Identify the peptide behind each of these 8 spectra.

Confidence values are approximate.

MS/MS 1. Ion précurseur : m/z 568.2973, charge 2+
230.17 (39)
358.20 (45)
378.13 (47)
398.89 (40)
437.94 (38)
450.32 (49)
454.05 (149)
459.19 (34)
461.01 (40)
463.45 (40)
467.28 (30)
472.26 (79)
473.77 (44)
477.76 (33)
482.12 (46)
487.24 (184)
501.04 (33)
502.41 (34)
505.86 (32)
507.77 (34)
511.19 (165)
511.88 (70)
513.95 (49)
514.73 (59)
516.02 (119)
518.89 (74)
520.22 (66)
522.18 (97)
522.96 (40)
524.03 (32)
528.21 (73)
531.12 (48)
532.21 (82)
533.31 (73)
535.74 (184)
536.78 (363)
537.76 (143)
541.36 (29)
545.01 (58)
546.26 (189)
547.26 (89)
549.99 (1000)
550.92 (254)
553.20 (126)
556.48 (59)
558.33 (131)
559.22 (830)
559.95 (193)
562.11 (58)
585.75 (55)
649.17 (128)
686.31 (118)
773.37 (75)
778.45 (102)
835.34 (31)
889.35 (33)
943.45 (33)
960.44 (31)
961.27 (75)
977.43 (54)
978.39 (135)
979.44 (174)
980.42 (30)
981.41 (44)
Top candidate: (tmt)-QEAQSTSR (0.98)
Mods: a TMT 6/10/11-plex tag on the N-terminus
Backbone bonds with an ion: 5 of 7
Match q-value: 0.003
Residues whose order the peaks leave open: T6-R8
Explained peaks:
230.17 (39) (?)
358.20 (45) (b1)
378.13 (47) (?)
398.89 (40) (?)
437.94 (38) (?)
450.32 (49) (y4)
454.05 (149) (?)
459.19 (34) (a2)
461.01 (40) (?)
463.45 (40) (?)
467.28 (30) (?)
472.26 (79) (?)
473.77 (44) (?)
477.76 (33) (?)
482.12 (46) (?)
487.24 (184) (b2)
501.04 (33) (?)
502.41 (34) (?)
505.86 (32) (?)
507.77 (34) (?)
511.19 (165) (?)
511.88 (70) (?)
513.95 (49) (?)
514.73 (59) (?)
516.02 (119) (?)
518.89 (74) (?)
520.22 (66) (?)
522.18 (97) (?)
522.96 (40) (?)
524.03 (32) (?)
528.21 (73) (?)
531.12 (48) (?)
532.21 (82) (?)
533.31 (73) (?)
535.74 (184) (?)
536.78 (363) (?)
537.76 (143) (?)
541.36 (29) (b3-NH3)
545.01 (58) (?)
546.26 (189) (?)
547.26 (89) (?)
549.99 (1000) (?)
550.92 (254) (?)
553.20 (126) (?)
556.48 (59) (?)
558.33 (131) (b3)
559.22 (830) (parent-H2O^2+)
559.95 (193) (?)
562.11 (58) (?)
585.75 (55) (?)
649.17 (128) (y6)
686.31 (118) (b4)
773.37 (75) (b5)
778.45 (102) (y7)
835.34 (31) (?)
889.35 (33) (?)
943.45 (33) (b7-H2O)
960.44 (31) (?)
961.27 (75) (?)
977.43 (54) (?)
978.39 (135) (?)
979.44 (174) (?)
980.42 (30) (?)
981.41 (44) (?)

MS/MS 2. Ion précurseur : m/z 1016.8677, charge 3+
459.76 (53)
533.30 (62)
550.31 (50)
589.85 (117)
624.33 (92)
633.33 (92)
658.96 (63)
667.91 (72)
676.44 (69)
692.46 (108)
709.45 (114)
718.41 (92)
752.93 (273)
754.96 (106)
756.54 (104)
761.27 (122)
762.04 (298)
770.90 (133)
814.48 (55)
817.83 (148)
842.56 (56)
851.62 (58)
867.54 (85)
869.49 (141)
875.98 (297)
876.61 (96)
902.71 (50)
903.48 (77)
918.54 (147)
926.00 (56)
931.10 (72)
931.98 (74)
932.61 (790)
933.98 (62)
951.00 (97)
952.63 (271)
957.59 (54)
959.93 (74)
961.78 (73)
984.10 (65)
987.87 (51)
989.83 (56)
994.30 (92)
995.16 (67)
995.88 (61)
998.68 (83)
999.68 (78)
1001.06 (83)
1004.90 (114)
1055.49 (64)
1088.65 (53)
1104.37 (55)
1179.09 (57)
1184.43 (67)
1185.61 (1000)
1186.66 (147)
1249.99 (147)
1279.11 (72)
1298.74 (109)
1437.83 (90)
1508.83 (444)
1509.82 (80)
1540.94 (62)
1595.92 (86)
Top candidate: (tmt)-VILHPEFLSSTSPLLPMDYEEFVR (0.99)
Mods: a TMT 6/10/11-plex tag on the N-terminus
Backbone bonds with an ion: 13 of 23
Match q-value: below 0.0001
Residues whose order the peaks leave open: V1-H4, P5-E6, F7-L8, S10-T11, P13-L14, Y19-E20, E21-V23
Explained peaks:
459.76 (53) (b6^2+)
533.30 (62) (?)
550.31 (50) (y4)
589.85 (117) (b8^2+)
624.33 (92) (?)
633.33 (92) (b9^2+)
658.96 (63) (?)
667.91 (72) (?)
676.44 (69) (?)
692.46 (108) (b4)
709.45 (114) (?)
718.41 (92) (?)
752.93 (273) (?)
754.96 (106) (y12^2+)
756.54 (104) (?)
761.27 (122) (?)
762.04 (298) (b12-H2O^2+)
770.90 (133) (b12^2+)
814.48 (55) (?)
817.83 (148) (?)
842.56 (56) (y6)
851.62 (58) (?)
867.54 (85) (?)
869.49 (141) (?)
875.98 (297) (b14^2+)
876.61 (96) (?)
902.71 (50) (?)
903.48 (77) (?)
918.54 (147) (b6)
926.00 (56) (?)
931.10 (72) (?)
931.98 (74) (?)
932.61 (790) (b15^2+)
933.98 (62) (?)
951.00 (97) (?)
952.63 (271) (?)
957.59 (54) (y7)
959.93 (74) (?)
961.78 (73) (?)
984.10 (65) (?)
987.87 (51) (?)
989.83 (56) (?)
994.30 (92) (?)
995.16 (67) (?)
995.88 (61) (?)
998.68 (83) (?)
999.68 (78) (?)
1001.06 (83) (?)
1004.90 (114) (?)
1055.49 (64) (?)
1088.65 (53) (y8)
1104.37 (55) (b18^2+)
1179.09 (57) (y20^2+)
1184.43 (67) (?)
1185.61 (1000) (y9)
1186.66 (147) (y9 M+1)
1249.99 (147) (?)
1279.11 (72) (?)
1298.74 (109) (y10)
1437.83 (90) (b23^2+)
1508.83 (444) (y12)
1509.82 (80) (y12 M+1)
1540.94 (62) (b12)
1595.92 (86) (y13)

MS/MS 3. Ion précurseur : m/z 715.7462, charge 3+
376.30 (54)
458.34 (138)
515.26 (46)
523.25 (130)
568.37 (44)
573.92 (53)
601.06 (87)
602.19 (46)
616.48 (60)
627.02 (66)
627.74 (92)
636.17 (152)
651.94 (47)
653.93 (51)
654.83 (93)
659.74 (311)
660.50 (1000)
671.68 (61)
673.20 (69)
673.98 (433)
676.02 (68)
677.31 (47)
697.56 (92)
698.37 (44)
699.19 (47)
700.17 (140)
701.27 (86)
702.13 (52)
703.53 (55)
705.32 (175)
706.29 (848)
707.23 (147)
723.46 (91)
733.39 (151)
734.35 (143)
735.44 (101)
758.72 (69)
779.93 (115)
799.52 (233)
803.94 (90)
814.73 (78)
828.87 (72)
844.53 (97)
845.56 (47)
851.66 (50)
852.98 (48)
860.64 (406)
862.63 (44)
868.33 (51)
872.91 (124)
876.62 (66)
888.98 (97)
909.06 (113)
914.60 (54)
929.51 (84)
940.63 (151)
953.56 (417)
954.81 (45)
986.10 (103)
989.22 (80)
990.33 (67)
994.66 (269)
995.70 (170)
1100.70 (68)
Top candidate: (tmt)-VTK(tmt)EEWDVIEGLIR (0.99)
Mods: a TMT 6/10/11-plex tag on the N-terminus and a TMT 6/10/11-plex tag on K3
Backbone bonds with an ion: 10 of 13
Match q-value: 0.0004
Residues whose order the peaks leave open: T2-E5
Explained peaks:
376.30 (54) (?)
458.34 (138) (y4)
515.26 (46) (?)
523.25 (130) (b5^2+)
568.37 (44) (?)
573.92 (53) (?)
601.06 (87) (?)
602.19 (46) (?)
616.48 (60) (b6^2+)
627.02 (66) (?)
627.74 (92) (?)
636.17 (152) (?)
651.94 (47) (?)
653.93 (51) (?)
654.83 (93) (?)
659.74 (311) (?)
660.50 (1000) (?)
671.68 (61) (?)
673.20 (69) (?)
673.98 (433) (b7^2+)
676.02 (68) (?)
677.31 (47) (?)
697.56 (92) (?)
698.37 (44) (?)
699.19 (47) (?)
700.17 (140) (?)
701.27 (86) (?)
702.13 (52) (?)
703.53 (55) (?)
705.32 (175) (?)
706.29 (848) (?)
707.23 (147) (?)
723.46 (91) (b8^2+)
733.39 (151) (?)
734.35 (143) (?)
735.44 (101) (?)
758.72 (69) (?)
779.93 (115) (b9^2+)
799.52 (233) (y7)
803.94 (90) (?)
814.73 (78) (?)
828.87 (72) (?)
844.53 (97) (b10^2+)
845.56 (47) (?)
851.66 (50) (?)
852.98 (48) (?)
860.64 (406) (?)
862.63 (44) (?)
868.33 (51) (?)
872.91 (124) (b11^2+)
876.62 (66) (?)
888.98 (97) (?)
909.06 (113) (y13^2+)
914.60 (54) (y8)
929.51 (84) (b12^2+)
940.63 (151) (?)
953.56 (417) (?)
954.81 (45) (?)
986.10 (103) (b13^2+)
989.22 (80) (?)
990.33 (67) (?)
994.66 (269) (?)
995.70 (170) (?)
1100.70 (68) (y9)

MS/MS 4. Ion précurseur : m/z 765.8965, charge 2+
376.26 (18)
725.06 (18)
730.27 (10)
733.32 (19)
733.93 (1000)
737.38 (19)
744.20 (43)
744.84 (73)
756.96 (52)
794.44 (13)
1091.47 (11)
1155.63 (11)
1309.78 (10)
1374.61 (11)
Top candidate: (tmt)-SQYEAM(ox)AEK(tmt) (0.90)
Mods: a TMT 6/10/11-plex tag on the N-terminus, oxidation on M6 and a TMT 6/10/11-plex tag on K9
Backbone bonds with an ion: 2 of 8
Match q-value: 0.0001
Residues whose order the peaks leave open: S1-E4, A5-E8
Explained peaks:
376.26 (18) (y1)
725.06 (18) (?)
730.27 (10) (?)
733.32 (19) (?)
733.93 (1000) (?)
737.38 (19) (b4)
744.20 (43) (?)
744.84 (73) (?)
756.96 (52) (parent-H2O^2+)
794.44 (13) (?)
1091.47 (11) (?)
1155.63 (11) (b8)
1309.78 (10) (?)
1374.61 (11) (?)

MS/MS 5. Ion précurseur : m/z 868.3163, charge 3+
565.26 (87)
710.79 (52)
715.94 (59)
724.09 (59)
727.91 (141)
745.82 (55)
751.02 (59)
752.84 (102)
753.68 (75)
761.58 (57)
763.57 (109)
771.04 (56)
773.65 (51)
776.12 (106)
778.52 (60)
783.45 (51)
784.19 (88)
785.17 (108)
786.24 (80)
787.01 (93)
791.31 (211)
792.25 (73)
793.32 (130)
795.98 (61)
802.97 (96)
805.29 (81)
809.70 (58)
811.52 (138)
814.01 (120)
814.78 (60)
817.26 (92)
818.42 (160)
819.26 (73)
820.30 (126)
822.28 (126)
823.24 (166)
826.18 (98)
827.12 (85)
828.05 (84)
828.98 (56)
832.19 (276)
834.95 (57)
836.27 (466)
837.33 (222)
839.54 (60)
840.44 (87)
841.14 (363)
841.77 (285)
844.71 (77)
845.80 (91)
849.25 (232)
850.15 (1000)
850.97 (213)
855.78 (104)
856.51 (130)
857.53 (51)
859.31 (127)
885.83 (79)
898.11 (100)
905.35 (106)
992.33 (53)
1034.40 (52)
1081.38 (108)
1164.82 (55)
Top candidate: (tmt)-C(cam)DGEDDC(cam)GDNSDENPEEC(cam)TR (0.90)
Mods: a TMT 6/10/11-plex tag on the N-terminus, carbamidomethylation on C1, carbamidomethylation on C7 and carbamidomethylation on C18
Backbone bonds with an ion: 7 of 19
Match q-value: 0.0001
Residues whose order the peaks leave open: C1-D6, G8-S11, P15-E16, E17-R20
Explained peaks:
565.26 (87) (y4)
710.79 (52) (?)
715.94 (59) (?)
724.09 (59) (?)
727.91 (141) (b11^2+)
745.82 (55) (?)
751.02 (59) (?)
752.84 (102) (?)
753.68 (75) (?)
761.58 (57) (?)
763.57 (109) (?)
771.04 (56) (?)
773.65 (51) (?)
776.12 (106) (?)
778.52 (60) (?)
783.45 (51) (?)
784.19 (88) (?)
785.17 (108) (b12^2+)
786.24 (80) (?)
787.01 (93) (?)
791.31 (211) (y6)
792.25 (73) (y6 M+1)
793.32 (130) (?)
795.98 (61) (?)
802.97 (96) (?)
805.29 (81) (?)
809.70 (58) (?)
811.52 (138) (?)
814.01 (120) (?)
814.78 (60) (?)
817.26 (92) (?)
818.42 (160) (?)
819.26 (73) (?)
820.30 (126) (?)
822.28 (126) (?)
823.24 (166) (?)
826.18 (98) (?)
827.12 (85) (?)
828.05 (84) (?)
828.98 (56) (?)
832.19 (276) (?)
834.95 (57) (?)
836.27 (466) (?)
837.33 (222) (?)
839.54 (60) (?)
840.44 (87) (?)
841.14 (363) (?)
841.77 (285) (y14^2+)
844.71 (77) (?)
845.80 (91) (?)
849.25 (232) (?)
850.15 (1000) (b13^2+)
850.97 (213) (?)
855.78 (104) (?)
856.51 (130) (?)
857.53 (51) (?)
859.31 (127) (?)
885.83 (79) (?)
898.11 (100) (?)
905.35 (106) (y7)
992.33 (53) (?)
1034.40 (52) (y8)
1081.38 (108) (b7)
1164.82 (55) (?)

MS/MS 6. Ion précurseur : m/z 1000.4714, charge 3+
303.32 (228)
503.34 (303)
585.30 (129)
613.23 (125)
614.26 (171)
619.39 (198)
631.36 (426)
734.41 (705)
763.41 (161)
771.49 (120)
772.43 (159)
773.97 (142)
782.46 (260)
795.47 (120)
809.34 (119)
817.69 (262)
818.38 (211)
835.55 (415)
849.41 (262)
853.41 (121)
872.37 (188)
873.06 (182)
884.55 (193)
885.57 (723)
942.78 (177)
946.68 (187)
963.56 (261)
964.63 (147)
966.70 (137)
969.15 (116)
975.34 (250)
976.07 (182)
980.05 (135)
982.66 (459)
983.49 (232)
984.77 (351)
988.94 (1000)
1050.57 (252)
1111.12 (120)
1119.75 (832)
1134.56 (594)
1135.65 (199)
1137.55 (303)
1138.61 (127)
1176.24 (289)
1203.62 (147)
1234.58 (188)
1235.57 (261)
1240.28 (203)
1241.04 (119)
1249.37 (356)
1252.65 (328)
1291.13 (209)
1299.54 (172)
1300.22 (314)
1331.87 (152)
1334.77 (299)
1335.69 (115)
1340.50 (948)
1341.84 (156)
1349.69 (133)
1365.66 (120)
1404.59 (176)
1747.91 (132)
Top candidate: (tmt)-LLEDGDDFSLNDALDSSNSMQTVQR (0.99)
Mods: a TMT 6/10/11-plex tag on the N-terminus
Backbone bonds with an ion: 16 of 24
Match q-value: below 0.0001
Residues whose order the peaks leave open: L1-E3, D4-D6, D7-F8, S9-L10, N11-D12, Q24-R25
Explained peaks:
303.32 (228) (y2)
503.34 (303) (y4)
585.30 (129) (b3)
613.23 (125) (?)
614.26 (171) (?)
619.39 (198) (?)
631.36 (426) (y5)
734.41 (705) (?)
763.41 (161) (?)
771.49 (120) (?)
772.43 (159) (?)
773.97 (142) (?)
782.46 (260) (b12^2+)
795.47 (120) (?)
809.34 (119) (?)
817.69 (262) (?)
818.38 (211) (b13^2+)
835.55 (415) (?)
849.41 (262) (y7)
853.41 (121) (?)
872.37 (188) (b6)
873.06 (182) (?)
884.55 (193) (?)
885.57 (723) (?)
942.78 (177) (?)
946.68 (187) (?)
963.56 (261) (y8)
964.63 (147) (y8 M+1)
966.70 (137) (b16-H2O^2+)
969.15 (116) (?)
975.34 (250) (?)
976.07 (182) (?)
980.05 (135) (?)
982.66 (459) (?)
983.49 (232) (?)
984.77 (351) (?)
988.94 (1000) (?)
1050.57 (252) (y9)
1111.12 (120) (?)
1119.75 (832) (b19^2+)
1134.56 (594) (b8)
1135.65 (199) (b8 M+1)
1137.55 (303) (y10)
1138.61 (127) (y10 M+1)
1176.24 (289) (b20-H2O^2+)
1203.62 (147) (b9-H2O)
1234.58 (188) (y11-H2O)
1235.57 (261) (y11-NH3)
1240.28 (203) (b21-H2O^2+)
1241.04 (119) (?)
1249.37 (356) (b21^2+)
1252.65 (328) (y11)
1291.13 (209) (?)
1299.54 (172) (b22^2+)
1300.22 (314) (?)
1331.87 (152) (?)
1334.77 (299) (b10)
1335.69 (115) (b10 M+1)
1340.50 (948) (b23-H2O^2+)
1341.84 (156) (?)
1349.69 (133) (?)
1365.66 (120) (y12)
1404.59 (176) (?)
1747.91 (132) (b14)

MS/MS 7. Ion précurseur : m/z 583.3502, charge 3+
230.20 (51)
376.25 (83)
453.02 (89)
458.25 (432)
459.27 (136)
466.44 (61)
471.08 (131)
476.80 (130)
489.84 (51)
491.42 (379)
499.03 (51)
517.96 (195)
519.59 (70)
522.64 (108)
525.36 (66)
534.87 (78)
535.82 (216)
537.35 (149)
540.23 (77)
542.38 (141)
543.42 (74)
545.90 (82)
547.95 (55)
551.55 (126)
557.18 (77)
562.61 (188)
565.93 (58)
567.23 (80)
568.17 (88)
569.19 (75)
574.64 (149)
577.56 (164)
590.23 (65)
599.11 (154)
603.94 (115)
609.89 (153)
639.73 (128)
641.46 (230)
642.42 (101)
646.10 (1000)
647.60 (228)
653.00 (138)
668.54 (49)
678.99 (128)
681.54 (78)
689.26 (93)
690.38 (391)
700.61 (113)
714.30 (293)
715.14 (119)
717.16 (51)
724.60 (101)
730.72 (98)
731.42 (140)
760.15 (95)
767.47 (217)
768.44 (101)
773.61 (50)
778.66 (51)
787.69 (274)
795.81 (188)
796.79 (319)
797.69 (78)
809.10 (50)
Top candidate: (tmt)-AAVAVPSRPPDAVLR (0.99)
Mods: a TMT 6/10/11-plex tag on the N-terminus
Backbone bonds with an ion: 10 of 14
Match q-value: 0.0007
Residues whose order the peaks leave open: P6-R8, P9-D11
Explained peaks:
230.20 (51) (?)
376.25 (83) (?)
453.02 (89) (?)
458.25 (432) (y4)
459.27 (136) (y4 M+1)
466.44 (61) (?)
471.08 (131) (?)
476.80 (130) (?)
489.84 (51) (?)
491.42 (379) (b8^2+)
499.03 (51) (?)
517.96 (195) (?)
519.59 (70) (?)
522.64 (108) (?)
525.36 (66) (?)
534.87 (78) (?)
535.82 (216) (?)
537.35 (149) (?)
540.23 (77) (?)
542.38 (141) (b4)
543.42 (74) (?)
545.90 (82) (?)
547.95 (55) (?)
551.55 (126) (?)
557.18 (77) (?)
562.61 (188) (?)
565.93 (58) (?)
567.23 (80) (?)
568.17 (88) (?)
569.19 (75) (?)
574.64 (149) (?)
577.56 (164) (parent-H2O^3+)
590.23 (65) (?)
599.11 (154) (?)
603.94 (115) (y11^2+)
609.89 (153) (?)
639.73 (128) (y12^2+)
641.46 (230) (b5)
642.42 (101) (b5 M+1)
646.10 (1000) (b11^2+)
647.60 (228) (?)
653.00 (138) (?)
668.54 (49) (?)
678.99 (128) (?)
681.54 (78) (b12^2+)
689.26 (93) (y13^2+)
690.38 (391) (?)
700.61 (113) (?)
714.30 (293) (?)
715.14 (119) (?)
717.16 (51) (?)
724.60 (101) (y14^2+)
730.72 (98) (?)
731.42 (140) (b13^2+)
760.15 (95) (?)
767.47 (217) (y7)
768.44 (101) (y7 M+1)
773.61 (50) (?)
778.66 (51) (?)
787.69 (274) (b14^2+)
795.81 (188) (?)
796.79 (319) (?)
797.69 (78) (?)
809.10 (50) (?)

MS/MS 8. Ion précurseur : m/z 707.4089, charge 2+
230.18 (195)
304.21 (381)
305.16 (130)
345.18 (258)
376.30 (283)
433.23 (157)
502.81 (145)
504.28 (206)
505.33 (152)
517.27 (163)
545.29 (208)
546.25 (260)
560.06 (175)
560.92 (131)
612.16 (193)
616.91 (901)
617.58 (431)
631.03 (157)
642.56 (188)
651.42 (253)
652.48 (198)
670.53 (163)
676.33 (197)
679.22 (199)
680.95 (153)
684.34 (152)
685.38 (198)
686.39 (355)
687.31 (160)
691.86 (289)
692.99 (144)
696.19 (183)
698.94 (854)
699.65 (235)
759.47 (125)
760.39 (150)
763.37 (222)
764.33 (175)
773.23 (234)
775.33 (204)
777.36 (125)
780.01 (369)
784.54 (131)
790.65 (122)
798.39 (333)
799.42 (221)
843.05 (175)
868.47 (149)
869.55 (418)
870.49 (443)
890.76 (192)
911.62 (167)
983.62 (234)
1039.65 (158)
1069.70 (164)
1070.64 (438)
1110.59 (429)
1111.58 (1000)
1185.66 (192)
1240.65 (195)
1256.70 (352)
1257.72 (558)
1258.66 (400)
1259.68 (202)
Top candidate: (tmt)-DSIAFFQK(tmt) (0.99)
Mods: a TMT 6/10/11-plex tag on the N-terminus and a TMT 6/10/11-plex tag on K8
Backbone bonds with an ion: 6 of 7
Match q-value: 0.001
Residues whose order the peaks leave open: S2-I3
Explained peaks:
230.18 (195) (?)
304.21 (381) (?)
305.16 (130) (?)
345.18 (258) (b1)
376.30 (283) (y1)
433.23 (157) (?)
502.81 (145) (?)
504.28 (206) (y2)
505.33 (152) (?)
517.27 (163) (a3)
545.29 (208) (b3)
546.25 (260) (?)
560.06 (175) (?)
560.92 (131) (?)
612.16 (193) (?)
616.91 (901) (?)
617.58 (431) (?)
631.03 (157) (?)
642.56 (188) (?)
651.42 (253) (y3)
652.48 (198) (?)
670.53 (163) (?)
676.33 (197) (?)
679.22 (199) (?)
680.95 (153) (?)
684.34 (152) (?)
685.38 (198) (?)
686.39 (355) (?)
687.31 (160) (?)
691.86 (289) (?)
692.99 (144) (?)
696.19 (183) (?)
698.94 (854) (?)
699.65 (235) (?)
759.47 (125) (?)
760.39 (150) (?)
763.37 (222) (b5)
764.33 (175) (?)
773.23 (234) (?)
775.33 (204) (?)
777.36 (125) (?)
780.01 (369) (?)
784.54 (131) (?)
790.65 (122) (?)
798.39 (333) (y4)
799.42 (221) (y4 M+1)
843.05 (175) (?)
868.47 (149) (?)
869.55 (418) (y5)
870.49 (443) (?)
890.76 (192) (?)
911.62 (167) (?)
983.62 (234) (?)
1039.65 (158) (?)
1069.70 (164) (y7)
1070.64 (438) (?)
1110.59 (429) (?)
1111.58 (1000) (?)
1185.66 (192) (?)
1240.65 (195) (?)
1256.70 (352) (?)
1257.72 (558) (?)
1258.66 (400) (?)
1259.68 (202) (?)

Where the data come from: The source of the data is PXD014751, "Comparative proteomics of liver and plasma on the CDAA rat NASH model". The sample is from Rattus norvegicus. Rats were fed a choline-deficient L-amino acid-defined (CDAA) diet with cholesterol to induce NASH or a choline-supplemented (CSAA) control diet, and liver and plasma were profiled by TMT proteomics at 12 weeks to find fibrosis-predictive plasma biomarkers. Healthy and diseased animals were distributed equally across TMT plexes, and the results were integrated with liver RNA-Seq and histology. The sample: strain: Han Wistar (RjHan:WI); time: 12 weeks on diet; diet: CDAA and CSAA animals mixed in one TMT plex. Proteolytic enzyme: trypsin. The instrument in this experiment was Orbitrap Fusion Lumos; ions were fragmented by CID. Low-resolution MS/MS; allow 0.5 m/z on fragment masses.